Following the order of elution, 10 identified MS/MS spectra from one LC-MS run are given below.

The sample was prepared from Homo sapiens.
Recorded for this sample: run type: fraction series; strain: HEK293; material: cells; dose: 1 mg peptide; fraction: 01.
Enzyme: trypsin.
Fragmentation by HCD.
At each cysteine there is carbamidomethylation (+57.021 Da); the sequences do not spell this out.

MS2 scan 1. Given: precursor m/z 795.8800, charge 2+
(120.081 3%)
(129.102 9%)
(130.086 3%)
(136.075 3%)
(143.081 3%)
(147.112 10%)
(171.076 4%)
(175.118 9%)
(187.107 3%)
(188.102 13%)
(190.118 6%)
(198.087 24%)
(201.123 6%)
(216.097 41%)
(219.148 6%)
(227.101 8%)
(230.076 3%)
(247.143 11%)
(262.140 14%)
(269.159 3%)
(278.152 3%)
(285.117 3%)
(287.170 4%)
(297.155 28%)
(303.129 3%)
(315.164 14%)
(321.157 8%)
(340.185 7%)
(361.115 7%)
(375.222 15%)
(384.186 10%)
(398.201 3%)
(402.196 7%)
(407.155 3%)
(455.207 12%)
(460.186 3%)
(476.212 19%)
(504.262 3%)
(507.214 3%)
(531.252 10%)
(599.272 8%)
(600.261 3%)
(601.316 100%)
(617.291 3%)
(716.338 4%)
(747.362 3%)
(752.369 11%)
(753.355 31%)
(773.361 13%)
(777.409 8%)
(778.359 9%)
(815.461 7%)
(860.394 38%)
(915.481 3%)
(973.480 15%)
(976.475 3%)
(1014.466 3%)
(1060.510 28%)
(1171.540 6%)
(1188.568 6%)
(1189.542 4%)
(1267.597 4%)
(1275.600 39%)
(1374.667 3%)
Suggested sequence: NTVSQSISGDPEIDK as its M+1 isotope
Confidence in the match: fairly confident, 90%
Other possibilities: none
PTMs: none
Molecular formula: C65H108N18O28
What each peak is: y1+ +K 147.112; y2+ +D 262.140; y3+ +I 375.222; y4+ +E 504.262; y5+ +P 601.316; y6+ +D 716.338; y7+ +G 773.361; y8+ +S 860.394; y9+ +I 973.480; y10+ +S 1060.510; y11+ +Q 1188.568; y12+ +S 1275.600; y13+ +V 1374.667; b2+ +NT 216.097; b3+ +V 315.164; b4+ +S 402.196; b6+ +QS 617.291; y1-H2O+ 129.102; y1-NH3+ 130.086; y11-NH3+ 1171.540; b2-H2O+ 198.087; b3-H2O+ 297.155; b4-H2O+ 384.186; b6-H2O+ 599.272; b6-NH3+ 600.261; a2+ 188.102; a3+ 287.170; int(VS) 187.107; int(TV) 201.123; int(PE) 227.101; int(SQS-H2O) 285.117; int(SQS) 303.129; int(PEI) 340.185

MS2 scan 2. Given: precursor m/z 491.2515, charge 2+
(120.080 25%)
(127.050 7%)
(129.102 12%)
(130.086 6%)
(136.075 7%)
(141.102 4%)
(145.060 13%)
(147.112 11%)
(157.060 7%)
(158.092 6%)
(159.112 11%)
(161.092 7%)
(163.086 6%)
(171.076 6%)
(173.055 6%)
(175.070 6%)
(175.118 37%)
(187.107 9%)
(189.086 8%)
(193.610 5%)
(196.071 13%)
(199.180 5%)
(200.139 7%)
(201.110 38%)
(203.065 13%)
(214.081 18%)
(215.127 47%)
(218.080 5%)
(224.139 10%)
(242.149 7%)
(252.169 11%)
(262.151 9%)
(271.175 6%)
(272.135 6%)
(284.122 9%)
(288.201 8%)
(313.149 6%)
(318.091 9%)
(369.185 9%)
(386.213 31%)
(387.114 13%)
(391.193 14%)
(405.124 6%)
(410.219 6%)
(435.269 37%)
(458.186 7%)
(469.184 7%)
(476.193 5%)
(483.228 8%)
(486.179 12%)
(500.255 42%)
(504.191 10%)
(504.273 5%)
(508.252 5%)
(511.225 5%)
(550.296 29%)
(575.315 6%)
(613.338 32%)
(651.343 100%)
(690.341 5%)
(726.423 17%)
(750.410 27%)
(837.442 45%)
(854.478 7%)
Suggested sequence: [Carbamyl]-TSVTDFLR
Confidence in the match: confident, 99%
Other possibilities: none
PTMs: carbamylation on the N-terminus
Molecular formula: C42H68N12O15
What each peak is: y1+ +R 175.118; y2+ +L 288.201; y3+ +F 435.269; y4+ +D 550.296; y5+ +T 651.343; y6+ +V 750.410; y7+ +S 837.442; b1+ +[Carbamyl]-T 145.060; y1-NH3+ 158.092; y2-NH3+ 271.175; y7-H2O++ 410.219; b2-H2O+ 214.081; b3-H2O+ 313.149; imm F 120.080

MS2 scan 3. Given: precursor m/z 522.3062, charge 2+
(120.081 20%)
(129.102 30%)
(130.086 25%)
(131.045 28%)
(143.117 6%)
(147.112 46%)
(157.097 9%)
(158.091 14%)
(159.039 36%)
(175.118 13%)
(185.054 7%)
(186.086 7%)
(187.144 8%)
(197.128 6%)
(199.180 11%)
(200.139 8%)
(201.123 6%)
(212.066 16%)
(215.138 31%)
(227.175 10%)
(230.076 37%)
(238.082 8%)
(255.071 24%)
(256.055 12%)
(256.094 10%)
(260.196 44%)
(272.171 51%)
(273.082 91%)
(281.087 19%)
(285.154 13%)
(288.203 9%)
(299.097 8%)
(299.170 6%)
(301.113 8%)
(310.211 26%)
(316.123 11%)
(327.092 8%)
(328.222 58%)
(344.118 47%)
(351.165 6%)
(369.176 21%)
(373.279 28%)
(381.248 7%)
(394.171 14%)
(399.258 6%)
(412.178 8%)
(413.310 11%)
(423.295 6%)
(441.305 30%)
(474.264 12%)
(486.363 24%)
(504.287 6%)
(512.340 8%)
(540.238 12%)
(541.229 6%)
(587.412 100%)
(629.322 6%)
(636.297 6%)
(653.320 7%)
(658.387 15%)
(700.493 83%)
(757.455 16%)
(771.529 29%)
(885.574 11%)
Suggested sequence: [Carbamyl]-DNALTLLIK
Confidence in the match: confident, 99%
Other possibilities: none
PTMs: carbamylation on the N-terminus
Molecular formula: C46H82N12O15
What each peak is: y1+ +K 147.112; y2+ +I 260.196; y3+ +L 373.279; y4+ +L 486.363; y5+ +T 587.412; y6+ +L 700.493; y7+ +A 771.529; y8+ +N 885.574; b1+ +[Carbamyl]-D 159.039; b2+ +N 273.082; b3+ +A 344.118; y1-H2O+ 129.102; y1-NH3+ 130.086; b2-H2O+ 255.071; b2-NH3+ 256.055; b3-NH3+ 327.092; b5-H2O+ 540.238; b6-H2O+ 653.320; a1+ 131.045; a3+ 316.123; int(NA-CO) 158.091; int(NA) 186.086; int(LT-CO) 187.144; int(LT-H2O) 197.128; int(LL-CO) 199.180; int(LT) 215.138; int(LL) 227.175; int(NAL) 299.170; int(LTL-H2O) 310.211; int(LTL) 328.222; int(ALTL) 399.258; int(LTLL) 441.305

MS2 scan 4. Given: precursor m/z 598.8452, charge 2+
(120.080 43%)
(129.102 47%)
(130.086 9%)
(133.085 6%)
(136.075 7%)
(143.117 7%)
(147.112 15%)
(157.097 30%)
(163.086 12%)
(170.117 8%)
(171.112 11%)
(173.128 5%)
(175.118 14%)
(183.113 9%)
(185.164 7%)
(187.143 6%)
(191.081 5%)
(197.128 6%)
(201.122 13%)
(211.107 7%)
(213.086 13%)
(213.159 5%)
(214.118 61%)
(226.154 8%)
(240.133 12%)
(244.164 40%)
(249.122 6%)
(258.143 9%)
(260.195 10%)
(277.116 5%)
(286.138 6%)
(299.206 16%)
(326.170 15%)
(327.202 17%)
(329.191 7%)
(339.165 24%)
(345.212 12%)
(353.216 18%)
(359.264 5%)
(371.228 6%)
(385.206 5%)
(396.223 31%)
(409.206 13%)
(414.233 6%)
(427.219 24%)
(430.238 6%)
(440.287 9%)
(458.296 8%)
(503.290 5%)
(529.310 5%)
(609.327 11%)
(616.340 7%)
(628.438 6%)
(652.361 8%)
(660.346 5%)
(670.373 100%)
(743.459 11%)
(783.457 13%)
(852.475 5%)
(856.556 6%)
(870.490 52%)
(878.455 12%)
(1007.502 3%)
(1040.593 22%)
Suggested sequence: [Carbamyl]-LGLSIPDLTPK
Confidence in the match: confident, 99%
Other possibilities: none
PTMs: carbamylation on the N-terminus
Molecular formula: C54H93N13O17
What each peak is: y1+ +K 147.112; y2+ +P 244.164; y3+ +T 345.212; y4+ +L 458.296; y6+ +PD 670.373; y7+ +I 783.457; y8+ +S 870.490; y10+ +GL 1040.593; b1+ +[Carbamyl]-L 157.097; b2+ +G 214.118; b3+ +L 327.202; b4+ +S 414.233; b8+ 852.475; y1-NH3+ 130.086; y2-H2O+ 226.154; y4-H2O+ 440.287; y6-H2O+ 652.361; b4-H2O+ 396.223; a1+ 129.102; a3+ 299.206; int(GL-CO) 143.117; int(GL) 171.112; int(LS-CO) 173.128; int(LS-H2O) 183.113; int(LS) 201.122; int(PD) 213.086; int(GLS-H2O) 240.133; int(GLS) 258.143; int(IPD) 326.170; int(GLSI) 371.228; int(PDLT) 427.219
Probable second peptide in the scan: VLFDPFELDTSVTPGR/3 at m/z 598.31, with y1+ 175.118; b2+ 213.159; y3+ 329.191; y4+ 430.238; y5+ 529.310; y6+ 616.340

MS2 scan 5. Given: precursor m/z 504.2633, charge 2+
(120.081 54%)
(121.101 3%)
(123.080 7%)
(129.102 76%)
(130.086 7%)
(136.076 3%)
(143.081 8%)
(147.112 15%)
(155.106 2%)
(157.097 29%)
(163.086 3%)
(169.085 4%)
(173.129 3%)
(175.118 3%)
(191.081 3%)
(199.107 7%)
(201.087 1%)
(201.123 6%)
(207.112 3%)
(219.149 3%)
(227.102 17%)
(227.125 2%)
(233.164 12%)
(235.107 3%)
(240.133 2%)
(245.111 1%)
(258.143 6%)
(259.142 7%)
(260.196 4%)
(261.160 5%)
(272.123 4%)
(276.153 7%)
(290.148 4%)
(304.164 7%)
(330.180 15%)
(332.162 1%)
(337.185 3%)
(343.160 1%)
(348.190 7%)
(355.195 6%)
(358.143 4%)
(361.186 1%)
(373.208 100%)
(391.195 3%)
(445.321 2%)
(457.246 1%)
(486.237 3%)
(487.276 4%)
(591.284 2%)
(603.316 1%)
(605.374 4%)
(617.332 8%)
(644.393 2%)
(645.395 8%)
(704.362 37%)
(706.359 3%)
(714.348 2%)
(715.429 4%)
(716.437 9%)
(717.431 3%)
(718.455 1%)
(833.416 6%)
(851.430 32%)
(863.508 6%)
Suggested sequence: [Carbamyl]-IFSLMPEK
Confidence in the match: confident, 99%
Other possibilities: none
PTMs: carbamylation on the N-terminus
Molecular formula: C46H74N10O13S
What each peak is: y1+ +K 147.112; y2+ +E 276.153; y3+ +P 373.208; y5+ +LM 617.332; y6+ +S 704.362; y7+ +F 851.430; b1+ +[Carbamyl]-I 157.097; b2+ +F 304.164; b3+ +S 391.195; y1-NH3+ 130.086; y2-H2O+ 258.143; y3-H2O+ 355.195; y4-H2O+ 486.237; y7-H2O+ 833.416; a1+ 129.102; int(SL-CO) 173.129; int(PE-CO) 199.107; int(SL) 201.123; int(FS-CO) 207.112; int(PE) 227.102; int(FS) 235.107; int(FSL-H2O) 330.180; int(SLM) 332.162; int(FSL) 348.190; int(MPE) 358.143; imm F 120.081

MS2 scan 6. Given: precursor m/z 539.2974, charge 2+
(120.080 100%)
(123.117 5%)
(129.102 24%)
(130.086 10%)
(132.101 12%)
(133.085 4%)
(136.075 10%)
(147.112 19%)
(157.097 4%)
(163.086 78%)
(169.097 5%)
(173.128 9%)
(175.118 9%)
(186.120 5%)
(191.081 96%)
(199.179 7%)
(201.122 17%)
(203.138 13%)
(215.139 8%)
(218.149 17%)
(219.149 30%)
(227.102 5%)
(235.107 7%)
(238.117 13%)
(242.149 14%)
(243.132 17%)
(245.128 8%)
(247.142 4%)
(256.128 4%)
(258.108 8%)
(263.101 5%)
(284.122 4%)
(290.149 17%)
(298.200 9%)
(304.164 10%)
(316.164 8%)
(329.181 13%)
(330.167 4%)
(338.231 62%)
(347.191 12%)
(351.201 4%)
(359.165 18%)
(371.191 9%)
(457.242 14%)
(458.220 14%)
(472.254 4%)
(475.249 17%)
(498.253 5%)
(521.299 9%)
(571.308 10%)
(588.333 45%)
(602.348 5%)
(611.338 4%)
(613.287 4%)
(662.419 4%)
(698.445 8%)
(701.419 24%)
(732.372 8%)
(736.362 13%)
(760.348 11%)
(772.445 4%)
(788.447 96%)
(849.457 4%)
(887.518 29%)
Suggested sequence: [Carbamyl]-FVSLLQEAK
Confidence in the match: confident, 99%
Other possibilities: none
PTMs: carbamylation on the N-terminus
Molecular formula: C49H80N12O15
What each peak is: y1+ +K 147.112; y2+ +A 218.149; y3+ +E 347.191; y4+ +Q 475.249; y5+ +L 588.333; y6+ +L 701.419; y7+ +S 788.447; y8+ +V 887.518; b1+ +[Carbamyl]-F 191.081; b2+ +V 290.149; y1-H2O+ 129.102; y1-NH3+ 130.086; y2-NH3+ 201.122; y3-H2O+ 329.181; y3-NH3+ 330.167; y4-H2O+ 457.242; y4-NH3+ 458.220; y5-NH3+ 571.308; b4-H2O+ 472.254; a1+ 163.086; int(LQ) 242.149; int(QE) 258.108; int(LQE) 371.191; imm F 120.080

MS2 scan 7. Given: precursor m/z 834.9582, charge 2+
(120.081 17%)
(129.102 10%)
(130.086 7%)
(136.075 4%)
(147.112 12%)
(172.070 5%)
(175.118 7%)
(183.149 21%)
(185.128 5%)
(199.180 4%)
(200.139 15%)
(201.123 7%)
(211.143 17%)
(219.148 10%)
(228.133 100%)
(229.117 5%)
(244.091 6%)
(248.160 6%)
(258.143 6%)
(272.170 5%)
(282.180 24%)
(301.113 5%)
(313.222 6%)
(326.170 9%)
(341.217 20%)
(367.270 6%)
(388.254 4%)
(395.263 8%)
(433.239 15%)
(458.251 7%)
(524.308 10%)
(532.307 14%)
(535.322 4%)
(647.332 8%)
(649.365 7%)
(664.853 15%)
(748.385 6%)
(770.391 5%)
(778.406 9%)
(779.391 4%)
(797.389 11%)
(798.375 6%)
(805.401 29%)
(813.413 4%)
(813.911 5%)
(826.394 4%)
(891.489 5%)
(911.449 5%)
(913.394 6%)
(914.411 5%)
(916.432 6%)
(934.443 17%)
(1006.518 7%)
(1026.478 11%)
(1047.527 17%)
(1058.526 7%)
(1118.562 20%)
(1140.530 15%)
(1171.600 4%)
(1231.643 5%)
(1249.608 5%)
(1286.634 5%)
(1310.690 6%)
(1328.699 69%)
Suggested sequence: [Carbamyl]-ALIPLALEGTDVGQTK
Confidence in the match: confident, 99%
Other possibilities: none
PTMs: carbamylation on the N-terminus
Molecular formula: C73H125N19O25
What each peak is: y1+ +K 147.112; y2+ +T 248.160; y4+ +GQ 433.239; y5+ +V 532.307; y6+ +D 647.332; y7+ +T 748.385; y8+ +G 805.401; y9+ +E 934.443; y10+ +L 1047.527; y11+ +A 1118.562; y12+ +L 1231.643; y13+ +P 1328.699; y13++ 664.853; b2+ +[Carbamyl]-AL 228.133; b3+ +I 341.217; y1-H2O+ 129.102; y1-NH3+ 130.086; y9-H2O+ 916.432; y13-H2O+ 1310.690; a2+ 200.139; a3+ 313.222; int(IP-CO) 183.149; int(LA) 185.128; int(IP) 211.143; int(PLA) 282.180; int(IPLA) 395.263; int(PLALE) 524.308

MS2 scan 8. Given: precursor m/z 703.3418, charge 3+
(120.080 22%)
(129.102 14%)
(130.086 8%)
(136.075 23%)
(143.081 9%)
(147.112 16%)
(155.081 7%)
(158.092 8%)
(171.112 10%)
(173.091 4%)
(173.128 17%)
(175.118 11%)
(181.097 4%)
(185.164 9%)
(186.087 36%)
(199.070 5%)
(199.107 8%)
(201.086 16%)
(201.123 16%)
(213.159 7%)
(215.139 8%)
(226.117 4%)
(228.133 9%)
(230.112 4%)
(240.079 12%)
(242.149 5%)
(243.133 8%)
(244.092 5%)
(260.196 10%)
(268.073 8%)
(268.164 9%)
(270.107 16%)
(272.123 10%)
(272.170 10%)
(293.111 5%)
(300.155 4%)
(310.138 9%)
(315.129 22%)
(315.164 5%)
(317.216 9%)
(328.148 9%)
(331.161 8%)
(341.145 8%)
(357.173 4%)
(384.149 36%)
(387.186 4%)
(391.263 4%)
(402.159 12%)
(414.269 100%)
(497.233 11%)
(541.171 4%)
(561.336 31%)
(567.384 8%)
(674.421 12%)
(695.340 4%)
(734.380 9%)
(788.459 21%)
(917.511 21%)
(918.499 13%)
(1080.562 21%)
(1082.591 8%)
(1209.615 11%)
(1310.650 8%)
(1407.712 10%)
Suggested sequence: [Carbamyl]-AAESLADPTEYENLFPGLK
Confidence in the match: confident, 99%
Other possibilities: none
PTMs: carbamylation on the N-terminus
Molecular formula: C94H142N22O33
What each peak is: y1+ +K 147.112; y2+ +L 260.196; y3+ +G 317.216; y4+ +P 414.269; y5+ +F 561.336; y6+ +L 674.421; y7+ +N 788.459; y8+ +E 917.511; y9+ +Y 1080.562; y10+ +E 1209.615; y11+ +T 1310.650; y12+ +P 1407.712; b2+ +[Carbamyl]-AA 186.087; b3+ +E 315.129; b4+ +S 402.159; y1-H2O+ 129.102; y1-NH3+ 130.086; b4-H2O+ 384.149; b5-H2O+ 497.233; a2+ 158.092; int(PG) 155.081; int(GL) 171.112; int(AE-CO) 173.091; int(SL-CO) 173.128; int(PT-H2O) 181.097; int(PT) 199.107; int(AE) 201.086; int(SL) 201.123; int(NL) 228.133; int(EN) 244.092; int(PGL) 268.164; int(EY) 293.111; int(LAD) 300.155; int(PTE-H2O) 310.138; int(PTE) 328.148; int(ENL) 357.173; int(SLAD) 387.186; imm F 120.080; imm Y 136.075

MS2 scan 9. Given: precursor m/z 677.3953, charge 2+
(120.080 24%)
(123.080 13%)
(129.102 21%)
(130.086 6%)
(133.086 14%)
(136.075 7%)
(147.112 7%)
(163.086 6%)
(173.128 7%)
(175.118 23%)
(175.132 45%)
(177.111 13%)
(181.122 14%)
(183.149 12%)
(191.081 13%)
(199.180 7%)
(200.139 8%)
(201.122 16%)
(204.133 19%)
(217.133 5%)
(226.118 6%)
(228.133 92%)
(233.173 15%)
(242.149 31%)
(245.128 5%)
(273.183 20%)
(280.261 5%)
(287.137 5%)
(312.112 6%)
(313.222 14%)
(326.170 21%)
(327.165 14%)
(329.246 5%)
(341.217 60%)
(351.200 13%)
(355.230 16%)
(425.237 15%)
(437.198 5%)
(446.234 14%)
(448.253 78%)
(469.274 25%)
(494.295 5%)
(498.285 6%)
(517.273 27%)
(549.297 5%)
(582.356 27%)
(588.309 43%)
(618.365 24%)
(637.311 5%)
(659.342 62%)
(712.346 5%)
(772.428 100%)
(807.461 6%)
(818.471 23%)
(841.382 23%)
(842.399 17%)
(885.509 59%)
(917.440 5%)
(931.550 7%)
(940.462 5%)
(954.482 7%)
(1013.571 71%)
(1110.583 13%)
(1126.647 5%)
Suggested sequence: [Carbamyl]-ALIQILAAAAAER
Confidence in the match: confident, 99%
Other possibilities: none
PTMs: carbamylation on the N-terminus
Molecular formula: C59H104N18O18
What each peak is: y1+ +R 175.118; y4+ +AAE 446.234; y5+ +A 517.273; y6+ +A 588.309; y7+ +A 659.342; y8+ +L 772.428; y9+ +I 885.509; y10+ +Q 1013.571; y11+ +I 1126.647; b2+ +[Carbamyl]-AL 228.133; b3+ +I 341.217; b4+ +Q 469.274; b5+ +I 582.356; y2-NH3+ 287.137; y10-H2O++ 498.285; a2+ 200.139; a3+ 313.222; int(IQ) 242.149; int(LIQ) 355.230

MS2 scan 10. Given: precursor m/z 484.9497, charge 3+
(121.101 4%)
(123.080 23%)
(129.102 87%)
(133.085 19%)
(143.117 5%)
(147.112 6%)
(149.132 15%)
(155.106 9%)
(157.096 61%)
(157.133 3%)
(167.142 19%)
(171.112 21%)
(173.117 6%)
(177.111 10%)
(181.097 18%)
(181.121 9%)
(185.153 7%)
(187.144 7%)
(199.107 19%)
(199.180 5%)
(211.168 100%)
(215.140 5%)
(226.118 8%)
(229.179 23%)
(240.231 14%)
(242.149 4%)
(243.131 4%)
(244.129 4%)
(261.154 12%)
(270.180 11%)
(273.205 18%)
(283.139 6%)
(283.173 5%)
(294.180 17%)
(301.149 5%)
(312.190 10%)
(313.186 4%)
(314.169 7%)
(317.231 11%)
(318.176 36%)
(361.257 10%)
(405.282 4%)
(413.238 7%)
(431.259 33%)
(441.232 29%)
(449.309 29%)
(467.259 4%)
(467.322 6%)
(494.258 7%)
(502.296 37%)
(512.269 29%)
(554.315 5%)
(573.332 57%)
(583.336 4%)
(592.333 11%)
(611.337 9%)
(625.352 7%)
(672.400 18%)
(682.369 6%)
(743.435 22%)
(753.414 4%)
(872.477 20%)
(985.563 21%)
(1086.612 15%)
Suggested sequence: [Carbamyl]-ILPTLEAVAALGNK
Confidence in the match: confident, 99%
Other possibilities: none
PTMs: carbamylation on the N-terminus
Molecular formula: C65H113N17O20
What each peak is: y1+ +K 147.112; y2+ +N 261.154; y3+ +G 318.176; y4+ +L 431.259; y5+ +A 502.296; y6+ +A 573.332; y7+ +V 672.400; y8+ +A 743.435; y9+ +E 872.477; y10+ +L 985.563; y11+ +T 1086.612; y12++ +P 592.333; b1+ +[Carbamyl]-I 157.096; b2+ +L 270.180; y2-NH3+ 244.129; y3-NH3+ 301.149; a1+ 129.102; int(AV-CO) 143.117; int(AV) 171.112; int(PT-H2O) 181.097; int(TL-CO) 187.144; int(PT) 199.107; int(TL) 215.140; int(AVA) 242.149; int(LE) 243.131; int(LPT-H2O) 294.180; int(LPT) 312.190; int(AVAA) 313.186; int(LEA) 314.169; int(LEAV) 413.238; int(PTLE) 441.232; int(PTLEA) 512.269; int(PTLEAV) 611.337